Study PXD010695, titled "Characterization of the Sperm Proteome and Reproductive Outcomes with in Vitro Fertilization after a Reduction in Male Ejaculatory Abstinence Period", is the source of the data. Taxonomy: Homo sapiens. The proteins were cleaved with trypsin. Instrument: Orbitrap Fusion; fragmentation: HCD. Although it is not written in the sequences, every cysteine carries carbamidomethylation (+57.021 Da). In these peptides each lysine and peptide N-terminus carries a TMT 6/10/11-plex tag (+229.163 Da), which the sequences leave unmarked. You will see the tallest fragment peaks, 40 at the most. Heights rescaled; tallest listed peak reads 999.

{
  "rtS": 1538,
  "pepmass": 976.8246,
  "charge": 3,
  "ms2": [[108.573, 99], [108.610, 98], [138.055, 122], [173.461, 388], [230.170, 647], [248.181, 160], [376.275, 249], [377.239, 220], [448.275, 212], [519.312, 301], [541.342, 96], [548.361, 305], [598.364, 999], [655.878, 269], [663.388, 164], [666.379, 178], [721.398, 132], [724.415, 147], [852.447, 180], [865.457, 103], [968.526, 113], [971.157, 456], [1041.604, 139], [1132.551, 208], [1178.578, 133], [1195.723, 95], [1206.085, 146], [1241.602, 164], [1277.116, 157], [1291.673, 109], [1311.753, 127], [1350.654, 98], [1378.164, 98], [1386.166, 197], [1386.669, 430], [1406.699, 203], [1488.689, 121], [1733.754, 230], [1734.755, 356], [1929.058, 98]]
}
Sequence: FAAFGESSSSGTEMN[Deamidated]NKNFSK
Probability correct: 0.95
Modified residues: deamidation on N15 | Theoretical neutral mass: 2927.4580 Da | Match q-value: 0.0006 | Protein match: Tubulin polymerization-promoting protein family member 2 (TPPP2, P59282) | Observed mass: 2927.452 Da | Residues whose order the peaks leave open: G5-E6, S7-E13, N18-S20
Interpreted peaks: [(598.36, "y6^2+"), (230.17, "cleaved tag"), (971.16, "p-17^3+"), (1734.76, "b15 isotope"), (519.31, "b3"), (655.88, "y7^2+"), (376.28, "y1"), (1733.75, "b15"), (377.24, "b1"), (448.28, "b2"), (852.45, "b6"), (666.38, "b4"), (724.42, "y4"), (721.40, "y8^2+"), (541.34, "y5^2+"), (1195.72, "y6")]